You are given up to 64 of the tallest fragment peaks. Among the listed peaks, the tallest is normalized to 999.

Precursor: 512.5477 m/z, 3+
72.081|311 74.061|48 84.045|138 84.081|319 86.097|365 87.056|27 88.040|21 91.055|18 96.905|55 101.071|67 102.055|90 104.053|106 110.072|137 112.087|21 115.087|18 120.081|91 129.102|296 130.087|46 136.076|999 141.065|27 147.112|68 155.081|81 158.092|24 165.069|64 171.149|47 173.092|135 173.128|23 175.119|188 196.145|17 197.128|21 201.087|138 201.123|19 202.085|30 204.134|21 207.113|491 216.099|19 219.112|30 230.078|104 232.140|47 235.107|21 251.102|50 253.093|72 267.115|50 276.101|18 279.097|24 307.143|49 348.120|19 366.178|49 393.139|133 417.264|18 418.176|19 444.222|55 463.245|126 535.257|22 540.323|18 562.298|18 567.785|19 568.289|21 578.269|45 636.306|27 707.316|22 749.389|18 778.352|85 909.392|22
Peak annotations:
ion	m/z
y1	147.112
y1++	74.061
y3	463.245
y4	578.269
y5	707.316
y6	778.352
y7	909.392
b2	235.107
y1-H2O	129.102
y1-NH3	130.087
a2	207.113
internal YND	393.139
immonium E-H2O	84.045
immonium K-NH3	84.081
immonium N	87.056
immonium D	88.040
immonium E	102.055
immonium M	104.053
immonium R-NH3	112.087
immonium Y	136.076
Interpretation: AYNDYMAEDC[Carbamidomethyl]RK
Est. probability: 99%
Not ruled out: none in contention
Modified residues: carbamidomethylation on C10; Calculated mass: 1534.6181 Da; Mass error: +2.1 ppm; Share of listed intensity explained: 54%; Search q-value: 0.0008; Residues whose order the peaks leave open: A1-Y2, N3-Y5, C10-R11

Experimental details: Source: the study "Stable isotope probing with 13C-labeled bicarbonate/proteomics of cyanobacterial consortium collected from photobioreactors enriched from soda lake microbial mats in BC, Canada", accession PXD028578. Stable isotope probing with 13C-bicarbonate combined with metaproteomics was used to follow carbon transfer from the cyanobacterium Candidatus Phormidium alkaliphilum to heterotrophic members of an alkaliphilic soda-lake consortium. Cultures from a stirred photobioreactor received 2% 13C bicarbonate under a 16:8 h light:dark cycle. Samples were taken initially and at the end of each day and night over two days. Sample details: organism: cyanobacterial consortium (Candidatus Phormidium alkaliphilum with heterotrophic bacteria); material: cell pellet; treatment: 13C-bicarbonate (2% 13C); setting: stirred photobioreactor, 16:8 h light:dark. The proteins underwent trypsin digestion. Which instrument and fragmentation? Q Exactive and HCD.